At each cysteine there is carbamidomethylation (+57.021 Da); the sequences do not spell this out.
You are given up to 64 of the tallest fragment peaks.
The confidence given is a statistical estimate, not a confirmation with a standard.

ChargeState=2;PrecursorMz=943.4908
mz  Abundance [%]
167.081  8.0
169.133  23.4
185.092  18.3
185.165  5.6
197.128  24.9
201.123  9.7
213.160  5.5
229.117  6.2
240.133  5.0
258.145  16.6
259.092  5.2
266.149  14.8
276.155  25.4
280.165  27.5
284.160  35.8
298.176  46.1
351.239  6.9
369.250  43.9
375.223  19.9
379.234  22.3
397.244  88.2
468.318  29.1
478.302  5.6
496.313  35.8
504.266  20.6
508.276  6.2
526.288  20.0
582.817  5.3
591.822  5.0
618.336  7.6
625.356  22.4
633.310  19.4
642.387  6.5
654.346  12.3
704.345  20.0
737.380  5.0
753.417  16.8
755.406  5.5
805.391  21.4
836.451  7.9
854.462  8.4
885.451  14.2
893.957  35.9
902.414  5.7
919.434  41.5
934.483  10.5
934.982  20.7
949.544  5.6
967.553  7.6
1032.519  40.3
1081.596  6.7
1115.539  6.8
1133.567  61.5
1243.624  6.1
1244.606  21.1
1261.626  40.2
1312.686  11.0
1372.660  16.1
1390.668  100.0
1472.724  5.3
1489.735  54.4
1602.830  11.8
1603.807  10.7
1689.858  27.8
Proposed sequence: VPSLVEQTLNTAEEVEK [confident]
PTMs: none
Formula: C81H136N20O31
Monoisotopic mass: 1884.9680 Da
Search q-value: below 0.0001
Source protein: Glutamine--fructose-6-phosphate aminotransferase [isomerizing] (glmS, O66648)
Order not shown by the fragments: E16-K17
Peak identities: y_12 = 1390.668; b_4 = 397.244; y_10 = 1133.567; y_13 = 1489.735; internal PSL = 298.176; a_4 = 369.250; y_8 = 919.434; y_9 = 1032.519; y_11 = 1261.626; y_16^2 = 893.957; b_3 = 284.160; b_5 = 496.313; a_5 = 468.318; y_15 = 1689.858; internal PSL-18 = 280.165; y_2 = 276.155; b_2 = 197.128; a_2 = 169.133; b_6 = 625.356; b_4-18 = 379.234; y_7 = 805.391; y_11-17 = 1244.606; p-17^2 = 934.982; y_4 = 504.266; internal PSLVE = 526.288; y_6 = 704.345; y_3 = 375.223; y_5 = 633.310; internal PS = 185.092; b_7 = 753.417; y_2-18 = 258.145; y_12-18 = 1372.660; b_3-18 = 266.149; y_16-17^2 = 885.451; internal PSLVEQ = 654.346; y_14 = 1602.830; p-18^2 = 934.483; internal SL = 201.123; b_8 = 854.462; internal PS-18 = 167.081; b_8-18 = 836.451; b_9 = 967.553; b_10 = 1081.596; internal VE = 229.117; y_11-18 = 1243.624; y_8-17 = 902.414; b_5-18 = 478.302; internal LV-28 = 185.165; internal LV = 213.160; y_13-17 = 1472.724; internal EE = 259.092

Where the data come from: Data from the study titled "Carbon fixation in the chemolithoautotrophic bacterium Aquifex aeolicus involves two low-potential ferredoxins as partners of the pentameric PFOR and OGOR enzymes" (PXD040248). Sample species: Aquifex aeolicus. Sample details: strain: VF5; material: cells; medium: SME mineral medium with thiosulfate under H2/CO2; time: late exponential phase; extract: total protein extract (5% SDS), S-Trap digestion. Digestion protease: trypsin. Spectra from Q Exactive, fragmentation method HCD.